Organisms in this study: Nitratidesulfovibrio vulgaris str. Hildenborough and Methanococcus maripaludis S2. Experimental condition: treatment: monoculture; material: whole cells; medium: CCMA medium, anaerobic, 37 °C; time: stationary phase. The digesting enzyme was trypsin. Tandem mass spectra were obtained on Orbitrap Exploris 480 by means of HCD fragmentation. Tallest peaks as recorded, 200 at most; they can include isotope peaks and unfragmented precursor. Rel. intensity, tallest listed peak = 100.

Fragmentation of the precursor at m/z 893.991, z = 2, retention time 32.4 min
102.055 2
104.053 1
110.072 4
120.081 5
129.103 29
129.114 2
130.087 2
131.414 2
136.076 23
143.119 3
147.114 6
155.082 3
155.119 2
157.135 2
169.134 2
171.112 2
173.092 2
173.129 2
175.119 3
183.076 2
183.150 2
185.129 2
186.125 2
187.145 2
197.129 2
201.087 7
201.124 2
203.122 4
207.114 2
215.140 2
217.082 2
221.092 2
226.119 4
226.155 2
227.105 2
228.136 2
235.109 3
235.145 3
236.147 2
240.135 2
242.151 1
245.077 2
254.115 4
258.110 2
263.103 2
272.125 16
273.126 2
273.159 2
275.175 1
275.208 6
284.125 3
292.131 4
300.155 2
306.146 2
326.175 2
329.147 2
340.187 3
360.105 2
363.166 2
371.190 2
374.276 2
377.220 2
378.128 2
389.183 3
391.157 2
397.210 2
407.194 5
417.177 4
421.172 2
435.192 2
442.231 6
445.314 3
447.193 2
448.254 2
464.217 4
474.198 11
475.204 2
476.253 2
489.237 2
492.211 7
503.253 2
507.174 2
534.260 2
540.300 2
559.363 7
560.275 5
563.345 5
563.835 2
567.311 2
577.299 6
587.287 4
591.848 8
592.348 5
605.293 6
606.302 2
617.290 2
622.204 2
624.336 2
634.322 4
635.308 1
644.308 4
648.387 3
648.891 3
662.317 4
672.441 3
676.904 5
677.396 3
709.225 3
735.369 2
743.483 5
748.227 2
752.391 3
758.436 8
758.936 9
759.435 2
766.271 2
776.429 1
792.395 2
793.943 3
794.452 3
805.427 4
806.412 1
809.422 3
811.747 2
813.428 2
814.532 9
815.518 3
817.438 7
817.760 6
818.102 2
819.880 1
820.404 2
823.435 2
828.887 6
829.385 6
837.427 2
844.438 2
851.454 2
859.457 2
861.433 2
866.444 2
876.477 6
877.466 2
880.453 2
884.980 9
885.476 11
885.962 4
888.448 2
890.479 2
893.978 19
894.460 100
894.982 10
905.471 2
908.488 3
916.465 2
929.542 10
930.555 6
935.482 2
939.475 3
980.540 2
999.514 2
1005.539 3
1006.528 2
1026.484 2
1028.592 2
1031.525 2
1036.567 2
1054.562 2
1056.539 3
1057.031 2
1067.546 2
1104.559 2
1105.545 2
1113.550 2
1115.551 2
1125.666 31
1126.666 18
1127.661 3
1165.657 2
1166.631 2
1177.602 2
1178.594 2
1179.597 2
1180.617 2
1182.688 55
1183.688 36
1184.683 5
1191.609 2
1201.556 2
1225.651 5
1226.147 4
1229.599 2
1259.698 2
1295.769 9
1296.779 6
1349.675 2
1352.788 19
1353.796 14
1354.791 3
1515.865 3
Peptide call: EAAYGLGPVDAAINAVKK
Est. probability: 99%
PTMs: none
Chemical formula: C80H131N21O25
Theoretical neutral mass: 1785.9625 Da
Bond coverage: 15 of 17
Source protein: Putative (R)-citramalate synthase CimA (cimA, Q6LYH3)
Precursor neutral mass: 1785.967 Da
Residues the ladder does not order: E1-A2, P8-V9
Fragment assignments: 102.055 [a1] | 129.103 [y1-H2O] | 130.087 [y1-NH3] | 136.076 [imm Y] | 143.119 [int GL-CO] | 147.114 [y1] | 155.082 [int GP] | 157.135 [int AI-CO] | 169.134 [int PV-CO] | 171.112 [int GL] | 173.092 [a2] | 183.076 [b2-H2O] | 185.129 [int AI] | 197.129 [int PV] | 201.087 [b2] | 207.114 [int AY-CO] | 221.092 [int YG] | 228.136 [int IN] | 235.109 [int AY] | 254.115 [b3-H2O] | 258.110 [int DAA] | 272.125 [b3] | 273.126 [b3 13C] | 275.208 [y2] | 292.131 [int AYG] | 306.146 [int AAY] | 363.166 [int AAYG] | 374.276 [y3] | 407.194 [a4] | 417.177 [b4-H2O] | 435.192 [b4] | 445.314 [y4] | 464.217 [a5] | 474.198 [b5-H2O] | 475.204 [b5-H2O 13C] | 492.211 [b5] | 559.363 [y5] | 563.345 [y11^2] | 577.299 [a6] | 587.287 [b6-H2O] | 591.848 [y12^2] | 592.348 [y12^2 13C] | 605.293 [b6] | 606.302 [b6 13C] | 634.322 [a7] | 644.308 [b7-H2O] | 648.387 [y13^2] | 648.891 [y13^2 13C] | 662.317 [b7] | 672.441 [y6] | 676.904 [y14^2] | 743.483 [y7] | 758.436 [y15^2] | 758.936 [y15^2 13C] | 759.435 [y15^2 13C2] | 793.943 [y16^2] | 814.532 [y8] | 884.980 [precursor-H2O^2] | 885.476 [precursor-NH3^2] | 929.542 [y9] | 1026.484 [b11-H2O] | 1115.551 [b12] | 1125.666 [y11] | 1126.666 [y11 13C] | 1127.661 [y11 13C2] | 1165.657 [y12-NH3] | 1182.688 [y12] | 1183.688 [y12 13C] | 1184.683 [y12 13C2] | 1295.769 [y13] | 1296.779 [y13 13C] | 1352.788 [y14] | 1353.796 [y14 13C] | 1354.791 [y14 13C2] | 1515.865 [y15]